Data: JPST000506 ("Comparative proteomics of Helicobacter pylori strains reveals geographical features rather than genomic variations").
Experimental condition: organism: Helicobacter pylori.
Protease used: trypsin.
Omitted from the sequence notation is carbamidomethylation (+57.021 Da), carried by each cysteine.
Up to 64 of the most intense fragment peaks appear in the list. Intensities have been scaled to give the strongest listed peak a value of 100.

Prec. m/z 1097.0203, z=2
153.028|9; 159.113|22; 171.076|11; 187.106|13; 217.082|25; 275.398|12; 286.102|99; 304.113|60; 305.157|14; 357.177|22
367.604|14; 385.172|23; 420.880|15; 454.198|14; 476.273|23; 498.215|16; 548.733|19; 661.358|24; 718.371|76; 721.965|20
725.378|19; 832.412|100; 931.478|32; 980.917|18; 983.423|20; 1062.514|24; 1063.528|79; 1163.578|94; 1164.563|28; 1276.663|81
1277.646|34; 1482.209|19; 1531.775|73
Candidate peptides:
1. TDSVSDGPSALTMVNGGQDLTK [very strong]
Mass error: -0.3 ppm
Protein: Flagellin (AA973_03590, A0A1A9HAX2)
Protein's organism: Helicobacter pylori
Observed mass: 2192.026 Da
Stretches of unproven order: T1-D2, V4-G7, P8-A10, G17-Q18, D19-K22
Fragment annotation: [(159.113, "int SV-CO"), (187.106, "int SV"), (217.082, "b2"), (286.102, "b3-H2O"), (304.113, "b3"), (357.177, "int QDL"), (385.172, "b4-H2O"), (476.273, "y4"), (661.358, "y6"), (718.371, "y7"), (832.412, "y8"), (931.478, "y9"), (1062.514, "y10"), (1163.578, "y11"), (1276.663, "y12"), (1531.775, "y15")]